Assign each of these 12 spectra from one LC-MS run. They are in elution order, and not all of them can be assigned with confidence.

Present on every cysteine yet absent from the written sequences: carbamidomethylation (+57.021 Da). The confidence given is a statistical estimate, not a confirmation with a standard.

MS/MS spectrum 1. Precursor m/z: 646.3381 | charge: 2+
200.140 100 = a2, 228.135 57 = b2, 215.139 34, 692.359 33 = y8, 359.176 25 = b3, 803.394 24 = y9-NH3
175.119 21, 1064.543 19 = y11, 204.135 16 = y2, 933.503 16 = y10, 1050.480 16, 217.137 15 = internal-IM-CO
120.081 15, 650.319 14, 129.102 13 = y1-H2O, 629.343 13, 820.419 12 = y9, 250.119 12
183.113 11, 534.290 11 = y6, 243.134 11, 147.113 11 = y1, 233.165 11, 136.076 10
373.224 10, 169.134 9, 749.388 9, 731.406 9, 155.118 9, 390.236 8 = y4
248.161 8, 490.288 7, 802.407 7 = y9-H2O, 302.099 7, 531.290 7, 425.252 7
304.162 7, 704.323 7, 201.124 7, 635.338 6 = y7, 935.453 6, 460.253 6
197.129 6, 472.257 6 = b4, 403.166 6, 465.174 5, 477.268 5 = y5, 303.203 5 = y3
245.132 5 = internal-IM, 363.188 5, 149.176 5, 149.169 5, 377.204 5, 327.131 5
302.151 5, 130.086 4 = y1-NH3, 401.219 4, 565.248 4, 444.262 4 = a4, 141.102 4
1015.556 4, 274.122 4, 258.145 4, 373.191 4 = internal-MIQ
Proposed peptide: NIMIQGTGSSVGK, probability 99%
Mass error: +1.1 ppm
Likely also present: LEDGEVCLETK (2+), giving 243.134 is b2, 248.161 is y2, 377.204 is y3, 490.288 is y4, 650.319 is y5, 749.388 is y6, 935.453 is y8, 1050.480 is y9

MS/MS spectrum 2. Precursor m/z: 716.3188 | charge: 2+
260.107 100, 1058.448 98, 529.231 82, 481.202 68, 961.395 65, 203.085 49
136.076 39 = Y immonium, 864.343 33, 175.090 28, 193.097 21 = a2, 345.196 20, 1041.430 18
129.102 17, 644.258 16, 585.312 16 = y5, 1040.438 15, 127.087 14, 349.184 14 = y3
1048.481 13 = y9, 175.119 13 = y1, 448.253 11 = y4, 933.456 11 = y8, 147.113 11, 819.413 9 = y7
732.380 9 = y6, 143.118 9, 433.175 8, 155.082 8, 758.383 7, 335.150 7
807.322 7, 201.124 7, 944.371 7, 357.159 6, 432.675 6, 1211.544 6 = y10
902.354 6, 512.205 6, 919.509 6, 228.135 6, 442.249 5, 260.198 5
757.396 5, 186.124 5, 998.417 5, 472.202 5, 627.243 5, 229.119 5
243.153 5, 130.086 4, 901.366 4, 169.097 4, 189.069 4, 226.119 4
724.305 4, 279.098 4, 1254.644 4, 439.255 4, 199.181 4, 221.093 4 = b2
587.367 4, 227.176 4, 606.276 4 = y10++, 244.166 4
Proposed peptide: GYYDNSFHVSSR, probability 99%
Mass error: +1.1 ppm
Likely also present: AMGLPPGYDGHCR (2+), giving 203.085 is b2, 260.107 is b3, 335.150 is y2, 529.231 is y4, 644.258 is y5, 807.322 is y6, 864.343 is y7, 961.395 is y8, 1058.448 is y9

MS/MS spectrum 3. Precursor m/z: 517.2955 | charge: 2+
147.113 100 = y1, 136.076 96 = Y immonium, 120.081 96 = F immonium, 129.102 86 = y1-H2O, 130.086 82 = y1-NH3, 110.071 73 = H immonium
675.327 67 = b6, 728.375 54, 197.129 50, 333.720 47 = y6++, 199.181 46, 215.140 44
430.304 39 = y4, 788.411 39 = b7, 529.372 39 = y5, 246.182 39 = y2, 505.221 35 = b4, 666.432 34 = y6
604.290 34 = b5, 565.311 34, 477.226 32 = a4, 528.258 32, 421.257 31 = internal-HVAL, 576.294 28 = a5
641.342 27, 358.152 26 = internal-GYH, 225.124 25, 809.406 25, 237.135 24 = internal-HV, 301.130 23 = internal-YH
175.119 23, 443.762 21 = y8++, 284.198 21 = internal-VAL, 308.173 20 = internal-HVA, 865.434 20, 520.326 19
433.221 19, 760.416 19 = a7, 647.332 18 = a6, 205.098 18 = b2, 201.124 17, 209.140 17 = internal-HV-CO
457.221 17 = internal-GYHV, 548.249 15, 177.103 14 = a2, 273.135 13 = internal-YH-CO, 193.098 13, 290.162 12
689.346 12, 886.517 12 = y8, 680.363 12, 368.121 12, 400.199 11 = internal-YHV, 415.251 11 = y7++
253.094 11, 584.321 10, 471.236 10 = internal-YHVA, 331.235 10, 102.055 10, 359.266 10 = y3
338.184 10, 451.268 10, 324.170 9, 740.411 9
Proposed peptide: FGYHVALVK, probability 99%
Mass error: +0.8 ppm
Likely also present: ELGGVDDHYNLYR (3+), giving 175.119 is y1, 338.184 is y2, 451.268 is y3, 565.311 is y4, 728.375 is y5, 865.434 is y6

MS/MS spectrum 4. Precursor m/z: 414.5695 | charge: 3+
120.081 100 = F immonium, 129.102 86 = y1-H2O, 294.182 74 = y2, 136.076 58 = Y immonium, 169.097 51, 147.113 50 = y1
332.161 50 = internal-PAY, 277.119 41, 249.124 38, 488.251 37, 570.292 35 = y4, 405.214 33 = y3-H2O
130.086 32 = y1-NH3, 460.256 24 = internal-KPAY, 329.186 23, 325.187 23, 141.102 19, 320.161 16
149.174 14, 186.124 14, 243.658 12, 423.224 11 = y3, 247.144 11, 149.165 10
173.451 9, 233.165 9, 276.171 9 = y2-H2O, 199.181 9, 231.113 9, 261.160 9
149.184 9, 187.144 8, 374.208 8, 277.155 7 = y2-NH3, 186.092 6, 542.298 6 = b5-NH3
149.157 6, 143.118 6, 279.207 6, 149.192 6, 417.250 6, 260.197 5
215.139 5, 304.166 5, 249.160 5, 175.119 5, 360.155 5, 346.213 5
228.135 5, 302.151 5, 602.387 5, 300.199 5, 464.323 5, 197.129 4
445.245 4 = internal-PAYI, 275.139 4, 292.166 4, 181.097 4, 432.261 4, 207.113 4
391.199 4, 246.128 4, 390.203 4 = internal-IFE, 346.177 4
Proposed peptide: VKPAYIFEFK, probability 90%
Mass error: +0.9 ppm

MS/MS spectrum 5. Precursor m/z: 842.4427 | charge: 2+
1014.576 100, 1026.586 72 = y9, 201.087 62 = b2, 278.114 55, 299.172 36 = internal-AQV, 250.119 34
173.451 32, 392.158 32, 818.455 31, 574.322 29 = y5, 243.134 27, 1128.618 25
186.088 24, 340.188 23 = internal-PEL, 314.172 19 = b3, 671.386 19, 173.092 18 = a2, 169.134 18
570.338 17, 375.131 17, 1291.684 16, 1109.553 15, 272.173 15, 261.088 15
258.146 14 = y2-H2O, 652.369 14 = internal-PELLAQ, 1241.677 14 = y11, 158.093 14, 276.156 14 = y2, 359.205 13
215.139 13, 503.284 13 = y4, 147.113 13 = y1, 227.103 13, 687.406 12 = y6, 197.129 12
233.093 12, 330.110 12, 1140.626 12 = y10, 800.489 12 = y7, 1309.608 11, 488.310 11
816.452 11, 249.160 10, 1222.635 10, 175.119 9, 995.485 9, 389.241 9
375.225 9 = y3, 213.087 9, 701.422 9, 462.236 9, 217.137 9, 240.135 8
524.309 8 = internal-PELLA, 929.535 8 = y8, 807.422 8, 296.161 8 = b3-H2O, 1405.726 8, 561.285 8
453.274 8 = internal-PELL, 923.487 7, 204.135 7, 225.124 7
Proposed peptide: AELETNPELLAQVEK, probability 99%
Mass error: -1.1 ppm
Likely also present: NYNYNPVFTGIQPR (2+), giving 175.119 is y1, 272.173 is y2, 278.114 is b2, 392.158 is b3, 570.338 is y5, 671.386 is y6, 818.455 is y7, 1014.576 is y9, 1128.618 is y10, 1291.684 is y11, 1405.726 is y12

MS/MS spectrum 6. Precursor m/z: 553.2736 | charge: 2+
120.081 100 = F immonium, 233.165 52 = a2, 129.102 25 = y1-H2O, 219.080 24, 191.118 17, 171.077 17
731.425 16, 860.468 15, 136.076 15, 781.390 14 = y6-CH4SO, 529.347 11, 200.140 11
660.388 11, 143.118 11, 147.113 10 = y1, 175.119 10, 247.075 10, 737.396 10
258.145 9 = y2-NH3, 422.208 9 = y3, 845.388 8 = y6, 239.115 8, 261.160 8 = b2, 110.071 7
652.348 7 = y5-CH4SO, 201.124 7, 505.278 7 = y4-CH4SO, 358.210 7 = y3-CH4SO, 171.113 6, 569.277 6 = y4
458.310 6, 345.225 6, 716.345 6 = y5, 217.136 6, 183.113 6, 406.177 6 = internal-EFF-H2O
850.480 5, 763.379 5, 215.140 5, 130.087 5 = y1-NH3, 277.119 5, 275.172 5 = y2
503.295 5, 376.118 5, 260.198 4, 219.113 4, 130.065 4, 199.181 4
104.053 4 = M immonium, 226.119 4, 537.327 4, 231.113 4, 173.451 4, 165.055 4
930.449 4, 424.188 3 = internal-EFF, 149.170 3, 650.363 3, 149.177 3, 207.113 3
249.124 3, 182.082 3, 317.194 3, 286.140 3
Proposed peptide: FIEFFM[+15.9949]QK, probability 99%
Mass error: +1.1 ppm
Likely also present: DMEAMAIGLR (2+), giving 175.119 is y1, 247.075 is b2, 345.225 is y3, 376.118 is b3, 458.310 is y4, 529.347 is y5, 660.388 is y6, 731.425 is y7, 860.468 is y8

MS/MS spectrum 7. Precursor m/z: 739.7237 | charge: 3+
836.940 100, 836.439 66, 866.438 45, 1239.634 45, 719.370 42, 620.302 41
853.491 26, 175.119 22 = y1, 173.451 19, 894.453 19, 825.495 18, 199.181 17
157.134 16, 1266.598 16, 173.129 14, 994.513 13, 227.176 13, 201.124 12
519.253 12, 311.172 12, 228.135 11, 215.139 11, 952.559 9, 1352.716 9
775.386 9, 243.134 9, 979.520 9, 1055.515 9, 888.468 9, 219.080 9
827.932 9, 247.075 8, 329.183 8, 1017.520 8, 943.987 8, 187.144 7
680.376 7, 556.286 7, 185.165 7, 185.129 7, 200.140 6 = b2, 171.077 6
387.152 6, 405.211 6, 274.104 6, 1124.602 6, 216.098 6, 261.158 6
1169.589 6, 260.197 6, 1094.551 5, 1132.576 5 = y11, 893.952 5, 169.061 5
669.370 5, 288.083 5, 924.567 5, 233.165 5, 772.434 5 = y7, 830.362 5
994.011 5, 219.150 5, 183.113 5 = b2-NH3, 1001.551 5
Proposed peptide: AKPNEIIFTASGSEADNLAIR, probability 60%
Likely also present: AIGDRVQIVGDDLFVTNTER (3+), giving 185.129 is b2, 405.211 is y3, 519.253 is y4, 620.302 is y5, 719.370 is y6, 853.491 is b8, 866.438 is y7, 952.559 is b9, 979.520 is y8, 1094.551 is y9, 1124.602 is b11, 1239.634 is b12, 1266.598 is y11, 1352.716 is b13

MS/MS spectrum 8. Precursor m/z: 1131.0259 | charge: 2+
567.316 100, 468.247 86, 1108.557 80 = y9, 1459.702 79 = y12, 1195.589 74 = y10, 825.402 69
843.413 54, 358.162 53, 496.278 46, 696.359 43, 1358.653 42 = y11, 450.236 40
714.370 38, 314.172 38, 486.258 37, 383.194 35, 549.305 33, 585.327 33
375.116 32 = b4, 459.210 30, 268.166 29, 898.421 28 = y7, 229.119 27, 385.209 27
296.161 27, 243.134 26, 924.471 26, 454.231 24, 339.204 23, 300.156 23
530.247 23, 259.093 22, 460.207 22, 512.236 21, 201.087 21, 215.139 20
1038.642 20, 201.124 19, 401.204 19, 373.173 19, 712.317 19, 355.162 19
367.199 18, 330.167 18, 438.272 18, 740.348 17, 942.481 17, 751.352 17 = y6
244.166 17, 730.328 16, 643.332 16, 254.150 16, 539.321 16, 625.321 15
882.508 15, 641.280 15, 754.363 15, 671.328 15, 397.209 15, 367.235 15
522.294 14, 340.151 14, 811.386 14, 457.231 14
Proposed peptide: DSDGISNITYSPIFNNNFSR, probability 90%
Mass error: -1.1 ppm

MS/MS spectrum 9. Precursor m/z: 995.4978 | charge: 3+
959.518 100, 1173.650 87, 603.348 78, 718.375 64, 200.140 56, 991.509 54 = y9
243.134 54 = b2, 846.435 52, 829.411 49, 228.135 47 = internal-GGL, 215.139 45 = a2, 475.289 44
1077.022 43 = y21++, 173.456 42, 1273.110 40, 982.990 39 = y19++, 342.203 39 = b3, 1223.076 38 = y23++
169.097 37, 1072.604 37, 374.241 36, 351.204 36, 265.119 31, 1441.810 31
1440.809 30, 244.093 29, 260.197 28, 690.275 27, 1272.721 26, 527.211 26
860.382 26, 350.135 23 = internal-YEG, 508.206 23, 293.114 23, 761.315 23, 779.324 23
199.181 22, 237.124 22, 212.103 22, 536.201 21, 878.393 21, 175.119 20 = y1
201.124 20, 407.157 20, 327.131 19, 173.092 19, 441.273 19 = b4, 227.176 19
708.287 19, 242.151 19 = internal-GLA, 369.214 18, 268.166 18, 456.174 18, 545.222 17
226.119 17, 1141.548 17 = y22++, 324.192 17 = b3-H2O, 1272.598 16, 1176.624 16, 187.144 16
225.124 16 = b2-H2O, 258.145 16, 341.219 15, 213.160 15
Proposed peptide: EIVVVYEGMPSYGGLAGRDMEAMAIGLR, probability 90%
Mass error: +3.7 ppm
Likely also present: ATADGEYAVGVTYENPAVTLLQDGATNLK (3+), giving 173.092 is b2, 260.197 is y2, 374.241 is y3, 475.289 is y4, 545.222 is b6, 603.348 is y6, 708.287 is b7, 718.375 is y7, 779.324 is b8, 846.435 is y8, 878.393 is b9, 959.518 is y9, 1072.604 is y10, 1173.650 is y11, 1272.721 is y12, 1440.809 is y14

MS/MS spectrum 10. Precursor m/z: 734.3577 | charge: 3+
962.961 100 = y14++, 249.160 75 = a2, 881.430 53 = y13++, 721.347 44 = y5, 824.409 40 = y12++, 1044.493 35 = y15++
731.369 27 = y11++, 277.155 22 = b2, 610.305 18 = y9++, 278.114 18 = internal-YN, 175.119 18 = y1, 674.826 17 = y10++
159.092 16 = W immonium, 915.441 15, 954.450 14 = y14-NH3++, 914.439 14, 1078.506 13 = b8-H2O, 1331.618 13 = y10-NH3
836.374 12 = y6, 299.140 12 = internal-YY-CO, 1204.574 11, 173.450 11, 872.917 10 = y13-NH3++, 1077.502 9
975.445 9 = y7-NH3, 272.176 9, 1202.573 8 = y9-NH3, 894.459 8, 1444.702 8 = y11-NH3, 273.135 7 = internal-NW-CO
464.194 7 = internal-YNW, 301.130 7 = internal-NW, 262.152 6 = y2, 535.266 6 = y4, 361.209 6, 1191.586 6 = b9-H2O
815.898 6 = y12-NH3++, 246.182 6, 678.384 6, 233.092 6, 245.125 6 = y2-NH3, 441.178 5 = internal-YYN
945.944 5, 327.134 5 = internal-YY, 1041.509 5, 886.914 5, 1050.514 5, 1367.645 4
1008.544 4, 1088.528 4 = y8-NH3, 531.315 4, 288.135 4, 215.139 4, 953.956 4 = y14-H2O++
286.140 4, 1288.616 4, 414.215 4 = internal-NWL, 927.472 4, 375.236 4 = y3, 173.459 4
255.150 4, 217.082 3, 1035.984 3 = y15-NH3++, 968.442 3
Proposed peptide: IYYNWLENIRDWCISR, probability 99%
Mass error: -0.5 ppm

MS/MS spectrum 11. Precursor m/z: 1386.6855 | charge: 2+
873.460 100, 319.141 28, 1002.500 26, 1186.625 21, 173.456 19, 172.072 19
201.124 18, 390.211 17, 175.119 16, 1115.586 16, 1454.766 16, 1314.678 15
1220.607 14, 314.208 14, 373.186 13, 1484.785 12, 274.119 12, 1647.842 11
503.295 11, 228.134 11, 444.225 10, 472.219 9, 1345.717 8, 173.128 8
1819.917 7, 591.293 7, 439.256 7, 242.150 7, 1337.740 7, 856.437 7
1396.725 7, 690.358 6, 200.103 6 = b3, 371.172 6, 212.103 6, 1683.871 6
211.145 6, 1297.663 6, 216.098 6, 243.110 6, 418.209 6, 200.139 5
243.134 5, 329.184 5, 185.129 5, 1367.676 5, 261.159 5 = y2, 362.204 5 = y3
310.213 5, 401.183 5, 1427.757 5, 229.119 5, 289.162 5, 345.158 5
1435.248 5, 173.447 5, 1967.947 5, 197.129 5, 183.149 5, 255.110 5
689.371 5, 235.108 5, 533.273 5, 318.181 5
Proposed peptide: GAALASDTELEITNYETSFANLVTNK, probability 60%; ISDKTYEILNSPFYVDGKGGQLGDR, probability 5%
The fragments do not clearly separate these candidates.

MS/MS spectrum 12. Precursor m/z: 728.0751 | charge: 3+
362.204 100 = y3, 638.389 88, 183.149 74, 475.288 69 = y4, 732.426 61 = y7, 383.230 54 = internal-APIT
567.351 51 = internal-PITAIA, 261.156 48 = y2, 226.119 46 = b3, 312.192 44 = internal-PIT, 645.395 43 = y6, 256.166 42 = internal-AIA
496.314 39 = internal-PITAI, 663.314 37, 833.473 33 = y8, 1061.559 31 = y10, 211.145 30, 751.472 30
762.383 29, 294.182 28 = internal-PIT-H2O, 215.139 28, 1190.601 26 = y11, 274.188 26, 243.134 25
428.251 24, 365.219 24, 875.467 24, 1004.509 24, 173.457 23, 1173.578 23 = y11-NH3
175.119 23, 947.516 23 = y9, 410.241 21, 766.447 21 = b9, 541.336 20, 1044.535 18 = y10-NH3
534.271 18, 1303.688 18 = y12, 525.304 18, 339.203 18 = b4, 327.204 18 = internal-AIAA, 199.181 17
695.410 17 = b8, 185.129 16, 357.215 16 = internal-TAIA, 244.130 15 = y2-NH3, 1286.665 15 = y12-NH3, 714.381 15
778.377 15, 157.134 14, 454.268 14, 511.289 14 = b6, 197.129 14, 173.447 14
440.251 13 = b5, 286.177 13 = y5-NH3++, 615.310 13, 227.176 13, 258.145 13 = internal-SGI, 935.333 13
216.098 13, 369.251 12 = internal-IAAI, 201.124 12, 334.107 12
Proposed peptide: GAPITAIAAIIENNTSGIITNK, probability 99%
Mass error: +1.4 ppm

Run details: Taxonomy: Fusobacterium nucleatum subsp. nucleatum ATCC 23726. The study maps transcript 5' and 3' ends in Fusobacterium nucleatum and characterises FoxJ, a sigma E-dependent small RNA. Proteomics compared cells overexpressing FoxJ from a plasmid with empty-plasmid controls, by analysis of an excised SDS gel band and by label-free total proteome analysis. Conditions of this sample: strain: ATCC 23726; material: cells; genome: NZ_CP028109.1. Protease for the digest: trypsin. MS/MS on Orbitrap Fusion, fragmentation by HCD.